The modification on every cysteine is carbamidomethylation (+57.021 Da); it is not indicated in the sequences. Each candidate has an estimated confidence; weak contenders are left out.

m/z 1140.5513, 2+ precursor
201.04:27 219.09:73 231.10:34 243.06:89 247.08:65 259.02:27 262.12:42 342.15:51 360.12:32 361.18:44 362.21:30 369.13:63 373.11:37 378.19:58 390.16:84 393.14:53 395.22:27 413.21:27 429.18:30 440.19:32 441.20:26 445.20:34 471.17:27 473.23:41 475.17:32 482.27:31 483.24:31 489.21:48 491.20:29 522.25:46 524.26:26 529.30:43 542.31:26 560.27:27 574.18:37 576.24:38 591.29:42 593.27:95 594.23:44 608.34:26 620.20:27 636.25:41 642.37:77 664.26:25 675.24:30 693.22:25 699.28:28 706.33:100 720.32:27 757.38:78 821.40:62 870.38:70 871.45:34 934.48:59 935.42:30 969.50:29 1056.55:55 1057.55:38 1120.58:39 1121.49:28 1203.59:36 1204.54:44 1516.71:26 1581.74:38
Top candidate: VFNQFTEM(ox)FSVLDLAEM(ox)VK (0.99)
Mods: oxidation on M8 and oxidation on M17
Molecular formula: C103H158N22O32S2
Monoisotopic mass: 2279.0854 Da
Mass error: +1.2 ppm
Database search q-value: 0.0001
Protein match: UDP-sulfoquinovose synthase (Tery_0398, Q119G0)
Organism: Trichodesmium erythraeum
Precursor neutral mass: 2279.088 Da
Order taken from the database: V1-F2, T6-F9, S10-V11, M17-K19
Labelled peaks:
* 393.14 = y3+
* 522.25 = y4+
* 593.27 = y5+
* 706.33 = y6+
* 821.40 = y7+
* 934.48 = y8+
* 1120.58 = y10+
* 247.08 = b2+
* 361.18 = b3+
* 489.21 = b4+
* 636.25 = b5+
* 471.17 = b4-H2O+
* 720.32 = b6-NH3+
* 219.09 = a2+
* 608.34 = a5+
* 594.23 = y5+ iso1
* 935.42 = y8+ iso1
* 1121.49 = y10+ iso1

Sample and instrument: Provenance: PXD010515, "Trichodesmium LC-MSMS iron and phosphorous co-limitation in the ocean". The sample originates from Trichodesmium erythraeum IMS101. Trichodesmium erythraeum IMS101 was grown under replete, iron-limited, phosphorus-limited and Fe/P co-limited conditions. Cell lines had been selected under 380 or 750 ppm CO2 for about 7 years. The study compares label-free proteomes across nutrient and CO2 treatments with three biological replicates each. Sample details: strain: IMS101. Proteins were proteolysed with trypsin. Acquired on Orbitrap Fusion. MS2 resolution: low (0.5 m/z tolerance).